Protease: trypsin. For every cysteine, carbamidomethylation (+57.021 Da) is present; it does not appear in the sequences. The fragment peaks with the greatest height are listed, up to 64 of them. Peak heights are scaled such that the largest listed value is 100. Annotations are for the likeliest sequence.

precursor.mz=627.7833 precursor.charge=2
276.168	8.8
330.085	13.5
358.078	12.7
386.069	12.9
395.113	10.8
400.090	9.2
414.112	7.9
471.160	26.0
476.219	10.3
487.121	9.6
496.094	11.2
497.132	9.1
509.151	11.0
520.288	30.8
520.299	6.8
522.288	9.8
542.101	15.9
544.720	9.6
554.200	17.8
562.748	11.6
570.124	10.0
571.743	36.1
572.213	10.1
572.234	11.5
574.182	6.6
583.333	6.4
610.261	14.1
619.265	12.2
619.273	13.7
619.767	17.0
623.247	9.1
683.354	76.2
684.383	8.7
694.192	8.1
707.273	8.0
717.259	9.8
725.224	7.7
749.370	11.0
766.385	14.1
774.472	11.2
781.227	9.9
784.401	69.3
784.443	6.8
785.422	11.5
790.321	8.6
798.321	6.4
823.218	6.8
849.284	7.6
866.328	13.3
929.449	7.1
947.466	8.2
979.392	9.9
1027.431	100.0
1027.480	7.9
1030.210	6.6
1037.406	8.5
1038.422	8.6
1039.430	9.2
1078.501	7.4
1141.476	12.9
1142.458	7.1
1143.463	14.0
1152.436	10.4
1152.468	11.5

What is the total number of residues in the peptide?
9 residues.

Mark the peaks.
276.168 -> y2 +TR, 520.288 -> y4 +ML, 683.354 -> y5 +Y, 784.401 -> y6 +T, 1027.431 -> y7 +Y[Phospho], 1141.476 -> y8 +N, 471.160 -> b3 +INY[Phospho], 572.213 -> b4 +T, 866.328 -> b6 +YM, 979.392 -> b7 +L, 766.385 -> y6-H2O, 554.200 -> b4-H2O, 717.259 -> b5-H2O, 849.284 -> b6-NH3, 619.273 -> p-NH3²⁺, 330.085 -> internal NY[Phospho]-CO, 358.078 -> internal NY[Phospho]

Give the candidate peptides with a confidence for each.
INY[Phospho]TYMLTR
Match probability: 99%

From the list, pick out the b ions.
b3, b4, b6 and b7.